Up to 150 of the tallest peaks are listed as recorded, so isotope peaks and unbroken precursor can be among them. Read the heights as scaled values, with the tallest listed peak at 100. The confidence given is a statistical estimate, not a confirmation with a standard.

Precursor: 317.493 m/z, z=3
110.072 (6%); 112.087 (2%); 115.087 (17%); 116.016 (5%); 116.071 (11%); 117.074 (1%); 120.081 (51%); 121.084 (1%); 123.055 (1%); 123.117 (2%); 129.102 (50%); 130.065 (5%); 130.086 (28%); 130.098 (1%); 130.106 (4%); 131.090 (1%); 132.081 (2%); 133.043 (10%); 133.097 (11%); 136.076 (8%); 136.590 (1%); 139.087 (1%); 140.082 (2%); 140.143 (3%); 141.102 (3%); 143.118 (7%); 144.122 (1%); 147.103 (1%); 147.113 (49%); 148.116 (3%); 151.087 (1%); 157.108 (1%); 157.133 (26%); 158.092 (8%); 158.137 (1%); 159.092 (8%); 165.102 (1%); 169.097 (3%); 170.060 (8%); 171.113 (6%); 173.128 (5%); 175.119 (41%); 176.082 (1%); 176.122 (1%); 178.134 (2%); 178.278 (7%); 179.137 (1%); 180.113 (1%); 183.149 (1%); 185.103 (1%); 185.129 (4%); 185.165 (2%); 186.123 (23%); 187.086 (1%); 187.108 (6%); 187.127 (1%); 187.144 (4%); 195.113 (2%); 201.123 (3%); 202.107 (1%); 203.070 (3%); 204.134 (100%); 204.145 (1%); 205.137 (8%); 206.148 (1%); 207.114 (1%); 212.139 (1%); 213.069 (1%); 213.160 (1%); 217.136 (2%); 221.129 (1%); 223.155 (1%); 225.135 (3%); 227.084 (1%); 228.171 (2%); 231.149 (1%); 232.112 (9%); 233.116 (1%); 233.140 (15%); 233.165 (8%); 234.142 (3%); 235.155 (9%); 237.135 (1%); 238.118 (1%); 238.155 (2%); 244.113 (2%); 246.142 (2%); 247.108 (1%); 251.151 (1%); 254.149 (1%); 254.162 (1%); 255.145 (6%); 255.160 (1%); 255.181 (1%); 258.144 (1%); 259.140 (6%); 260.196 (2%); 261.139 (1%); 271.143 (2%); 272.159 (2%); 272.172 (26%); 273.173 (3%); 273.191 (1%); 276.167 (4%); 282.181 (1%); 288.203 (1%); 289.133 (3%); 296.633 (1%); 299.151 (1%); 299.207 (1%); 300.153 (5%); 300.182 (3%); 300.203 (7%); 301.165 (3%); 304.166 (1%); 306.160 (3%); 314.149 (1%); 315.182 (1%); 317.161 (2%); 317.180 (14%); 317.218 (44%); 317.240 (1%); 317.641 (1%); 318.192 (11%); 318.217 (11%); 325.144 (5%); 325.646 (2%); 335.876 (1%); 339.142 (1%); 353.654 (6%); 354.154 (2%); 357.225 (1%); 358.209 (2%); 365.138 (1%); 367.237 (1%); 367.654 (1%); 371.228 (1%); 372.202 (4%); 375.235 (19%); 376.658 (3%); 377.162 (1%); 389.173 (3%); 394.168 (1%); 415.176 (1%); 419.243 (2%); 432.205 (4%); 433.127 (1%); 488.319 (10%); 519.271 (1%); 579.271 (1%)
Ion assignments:
y1	175.119
y2	272.172
y2^2+	136.590
y3	432.205
y4	579.271
b2	186.123
b3	372.202
b4	519.271
y1-18	157.108
y1-17	158.092
y2-18	254.162
y2-17	255.145
y3-17	415.176
b2-17	169.097
immonium R-17	112.087
immonium F	120.081
immonium C(cam)	133.043
immonium W	159.092
immonium F iso1	121.084
y1 iso1	176.122
b2 iso1	187.127
y2 iso1	273.173
Leading candidate: GKWFC(+57.02)PR (strong)
Modified residues: carbamidomethylation on C5
Elemental formula: C44H63N13O9S
Monoisotopic mass: 949.4592 Da
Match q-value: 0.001
Neutral mass: 949.457 Da
Stretches of unproven order: G1-K2

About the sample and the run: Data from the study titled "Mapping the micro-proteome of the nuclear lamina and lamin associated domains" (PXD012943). Sample origin: Mus musculus. The digestion used trypsin. Run on LTQ Orbitrap, fragmented with HCD.